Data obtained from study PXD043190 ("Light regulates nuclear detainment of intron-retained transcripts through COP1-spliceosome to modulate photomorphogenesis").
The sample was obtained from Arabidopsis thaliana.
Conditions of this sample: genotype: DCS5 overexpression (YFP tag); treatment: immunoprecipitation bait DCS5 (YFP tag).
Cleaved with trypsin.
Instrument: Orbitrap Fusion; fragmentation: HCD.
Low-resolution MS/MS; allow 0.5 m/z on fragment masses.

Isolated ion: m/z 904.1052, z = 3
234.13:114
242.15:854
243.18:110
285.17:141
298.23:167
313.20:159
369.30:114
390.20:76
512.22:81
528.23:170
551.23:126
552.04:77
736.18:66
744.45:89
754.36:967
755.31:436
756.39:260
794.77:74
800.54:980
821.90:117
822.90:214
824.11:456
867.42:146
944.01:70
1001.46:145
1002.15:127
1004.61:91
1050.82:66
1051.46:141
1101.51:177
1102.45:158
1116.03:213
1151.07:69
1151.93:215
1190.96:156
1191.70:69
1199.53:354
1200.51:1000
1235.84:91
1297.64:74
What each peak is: {"800.54": "y21³⁺", "754.36": "y6", "242.15": "b3", "824.11": "y22³⁺", "755.31": "y6 iso1", "1199.53": "y21²⁺", "1101.51": "y9", "528.23": "y4", "313.20": "b4", "867.42": "y7", "1001.46": "y17²⁺", "285.17": "a4", "551.23": "y9²⁺", "821.90": "y14²⁺", "234.13": "y2", "1004.61": "y8", "944.01": "y16²⁺", "1151.07": "y20²⁺", "736.18": "y6-H2O", "1050.82": "y18²⁺"}
Peptide matches: {"AGLAPAEVDEDGKEINPHIPEYMSK": "very strong"}
Molecular formula: C118H184N30O41S
Theoretical neutral mass: 2709.2956 Da
Error: -0.7 ppm
Explained intensity: 62%
Bond coverage: 13 of 24
Measured neutral mass: 2709.294 Da
Order not fixed by the main ion series: A1-L3, A6-E7, E10-D11, G12-N16, P20-E21, Y22-M23, S24-K25